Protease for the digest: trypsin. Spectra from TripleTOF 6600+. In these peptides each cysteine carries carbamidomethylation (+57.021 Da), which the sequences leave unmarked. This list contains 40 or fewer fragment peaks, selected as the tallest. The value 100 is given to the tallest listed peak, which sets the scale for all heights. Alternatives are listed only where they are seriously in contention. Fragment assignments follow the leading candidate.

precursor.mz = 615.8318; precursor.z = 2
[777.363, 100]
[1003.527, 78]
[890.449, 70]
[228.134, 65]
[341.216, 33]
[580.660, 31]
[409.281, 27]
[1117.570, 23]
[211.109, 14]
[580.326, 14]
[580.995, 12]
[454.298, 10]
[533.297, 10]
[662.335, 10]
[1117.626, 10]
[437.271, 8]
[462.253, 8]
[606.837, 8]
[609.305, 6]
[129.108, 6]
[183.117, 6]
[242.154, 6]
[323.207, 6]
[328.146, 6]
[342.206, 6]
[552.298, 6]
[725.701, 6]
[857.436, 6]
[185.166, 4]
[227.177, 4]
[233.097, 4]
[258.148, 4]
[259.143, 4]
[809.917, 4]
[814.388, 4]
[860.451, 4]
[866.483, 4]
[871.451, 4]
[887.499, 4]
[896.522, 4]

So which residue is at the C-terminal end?
Lysine (K)

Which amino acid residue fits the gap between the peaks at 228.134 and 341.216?
Between the peaks lies a gap of 113.082, matching leucine or isoleucine (L/I), for which the residue mass is 113.084.

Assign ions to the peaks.
y7	777.363
y9	1003.527
y8	890.449
b2	228.134
b3	341.216
y10	1117.570
b2-NH3	211.109
b4	454.298
y5	533.297
y6	662.335
b4-NH3	437.271
y4	462.253
precursor-H2O++	606.837
b3-H2O	323.207
b5-NH3	552.298
int LI	227.177
y2-H2O	258.148

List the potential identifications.
LNLIDEASVEK
Confidence: 99%
Competing matches: none close